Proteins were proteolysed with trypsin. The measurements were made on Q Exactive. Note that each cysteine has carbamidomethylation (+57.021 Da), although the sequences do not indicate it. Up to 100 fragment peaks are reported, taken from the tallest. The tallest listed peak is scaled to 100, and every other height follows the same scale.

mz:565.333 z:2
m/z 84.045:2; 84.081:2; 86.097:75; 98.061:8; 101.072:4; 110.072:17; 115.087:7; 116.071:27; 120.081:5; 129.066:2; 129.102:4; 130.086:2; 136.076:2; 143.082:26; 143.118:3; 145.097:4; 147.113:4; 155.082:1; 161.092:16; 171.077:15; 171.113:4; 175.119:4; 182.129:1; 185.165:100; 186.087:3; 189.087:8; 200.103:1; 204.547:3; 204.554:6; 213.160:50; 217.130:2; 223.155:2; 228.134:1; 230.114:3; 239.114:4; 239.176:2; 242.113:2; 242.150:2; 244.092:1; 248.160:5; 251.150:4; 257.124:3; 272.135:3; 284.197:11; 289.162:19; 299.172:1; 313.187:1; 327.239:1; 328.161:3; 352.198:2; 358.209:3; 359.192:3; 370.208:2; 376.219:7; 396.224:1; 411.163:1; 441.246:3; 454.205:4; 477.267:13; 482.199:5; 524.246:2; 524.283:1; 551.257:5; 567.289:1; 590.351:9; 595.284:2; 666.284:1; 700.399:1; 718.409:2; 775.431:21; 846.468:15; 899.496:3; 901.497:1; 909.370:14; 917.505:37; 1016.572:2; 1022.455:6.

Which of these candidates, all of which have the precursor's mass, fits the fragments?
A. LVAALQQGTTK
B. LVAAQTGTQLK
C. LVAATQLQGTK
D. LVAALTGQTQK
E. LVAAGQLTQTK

Selected: E, LVAAGQLTQTK.

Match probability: 99%
What each peak is: 185.17: a2 | 86.10: L/I immonium | 213.16: b2 | 917.51: y9 | 143.08: internal-AA | 775.43: y7 | 846.47: y8 | 477.27: y4 | 284.20: b3 | 590.35: y5 | 376.22: y3 | 115.09: internal-AA-CO | 248.16: y2 | 101.07: Q immonium | 147.11: y1 | 129.10: y1-H2O | 171.11: internal-VA | 358.21: y3-H2O | 186.09: internal-GQ | 143.12: internal-VA-CO | 899.50: y9-H2O | 257.12: internal-AGQ | 328.16: internal-AAGQ | 230.11: internal-TQ | 359.19: y3-NH3 | 1016.57: y10 | 84.05: Q-NH3 immonium | 370.21: internal-AGQL | 84.08: K-NH3 immonium | 718.41: y6 | 242.15: internal-QL | 129.07: internal-AG | 130.09: y1-NH3 | 299.17: internal-GQL | 700.40: y6-H2O | 200.10: internal-AAG